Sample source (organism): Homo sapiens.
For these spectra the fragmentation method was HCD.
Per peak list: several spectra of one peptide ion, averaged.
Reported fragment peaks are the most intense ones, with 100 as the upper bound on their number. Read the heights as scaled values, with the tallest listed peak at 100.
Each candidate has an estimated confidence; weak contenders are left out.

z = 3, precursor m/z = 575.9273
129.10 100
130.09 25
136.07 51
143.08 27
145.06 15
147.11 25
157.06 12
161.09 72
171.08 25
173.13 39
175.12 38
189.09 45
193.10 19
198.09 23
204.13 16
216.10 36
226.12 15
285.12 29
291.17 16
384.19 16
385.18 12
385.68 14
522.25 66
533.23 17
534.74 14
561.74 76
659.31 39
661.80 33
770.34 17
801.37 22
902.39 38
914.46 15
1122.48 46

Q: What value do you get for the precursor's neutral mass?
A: M = (m/z − 1.00728) × 3 = 1724.760 Da.

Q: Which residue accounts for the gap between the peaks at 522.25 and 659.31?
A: The step is 137.06; histidine (H) has residue mass 137.06 and matches it.

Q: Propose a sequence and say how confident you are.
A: TSSQSLGYDQHGSSSGK
Reliability: confident, 99%
Runners-up: nothing close

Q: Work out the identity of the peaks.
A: 129.10 y1-18, 561.74 y11^2+, 161.09 a2, 522.25 y6, 136.07 imm Y, 1122.48 y11, 189.09 b2, 659.31 y7, 902.39 y9, 216.10 internal SQ, 661.80 y13^2+, 147.11 y1, 171.08 b2-18, 130.09 y1-17, 198.09 internal SQ-18, 770.34 y8-17, 533.23 y10^2+, 204.13 y2, 291.17 y3, 145.06 internal GS, 385.68 y8-17^2+, 385.18 y8-18^2+

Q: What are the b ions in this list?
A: b2.

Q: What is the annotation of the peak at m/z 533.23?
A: At m/z 533.23: y10^2+, corresponding to the last 10 residues (YDQHGSSSGK), charge 2+.

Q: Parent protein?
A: Filaggrin-2 (FLG2, Q5D862), residues 459 to 475.

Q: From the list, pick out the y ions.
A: y1, y2, y3, y6, y7, y9, y10, y11 and y13.